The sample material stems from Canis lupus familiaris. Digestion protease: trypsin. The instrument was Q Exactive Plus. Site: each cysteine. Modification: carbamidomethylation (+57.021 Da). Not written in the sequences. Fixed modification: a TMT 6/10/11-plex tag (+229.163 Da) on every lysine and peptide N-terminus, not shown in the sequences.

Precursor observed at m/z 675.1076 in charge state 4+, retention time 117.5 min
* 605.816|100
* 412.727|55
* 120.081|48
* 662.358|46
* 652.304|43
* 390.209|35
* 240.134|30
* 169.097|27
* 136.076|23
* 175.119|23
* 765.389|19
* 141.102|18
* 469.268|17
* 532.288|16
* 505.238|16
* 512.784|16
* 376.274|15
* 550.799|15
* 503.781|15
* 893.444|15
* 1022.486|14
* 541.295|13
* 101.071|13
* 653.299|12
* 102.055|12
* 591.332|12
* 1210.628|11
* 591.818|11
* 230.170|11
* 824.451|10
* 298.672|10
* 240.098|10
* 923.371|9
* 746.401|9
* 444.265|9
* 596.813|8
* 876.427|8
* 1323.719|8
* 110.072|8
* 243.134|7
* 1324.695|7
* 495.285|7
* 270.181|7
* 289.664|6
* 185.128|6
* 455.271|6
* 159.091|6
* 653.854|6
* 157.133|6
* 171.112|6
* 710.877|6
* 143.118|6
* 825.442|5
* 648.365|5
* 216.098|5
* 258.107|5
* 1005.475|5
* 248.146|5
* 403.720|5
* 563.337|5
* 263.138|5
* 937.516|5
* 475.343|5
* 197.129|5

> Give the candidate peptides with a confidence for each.
GAHTLDLSGELPAALEQIFDSQR
Assignment confidence: 99%

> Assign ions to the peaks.
- 101.071: Q immonium
- 102.055: E immonium
- 110.072: H immonium
- 120.081: F immonium
- 141.102: PA-CO internal
- 157.133: AL-CO internal
- 169.097: PA internal
- 175.119: y1
- 185.128: AL internal
- 216.098: SQ internal
- 230.170: cleaved tag
- 240.098: EQ-H2O internal
- 240.134: PAA internal
- 243.134: EL internal
- 248.146: b3^2+
- 258.107: EQ internal
- 289.664: b4-H2O^2+
- 298.672: b4^2+
- 390.209: y3
- 403.720: b6-H2O^2+
- 412.727: b6^2+
- 469.268: b7^2+
- 495.285: b3
- 503.781: b8-H2O^2+
- 505.238: y4
- 512.784: b8^2+
- 532.288: b9-H2O^2+
- 541.295: b9^2+
- 596.813: b10-H2O^2+
- 605.816: b10^2+
- 652.304: y5
- 662.358: b11^2+
- 710.877: b12^2+
- 746.401: b13^2+
- 765.389: y6
- 824.451: b6
- 876.427: y7-NH3
- 893.444: y7
- 937.516: b7
- 1005.475: y8-NH3
- 1022.486: y8
- 1210.628: b10
- 1323.719: b11

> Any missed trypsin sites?
Missed sites: 0.

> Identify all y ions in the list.
y1, y3, y4, y5, y6, y7 and y8.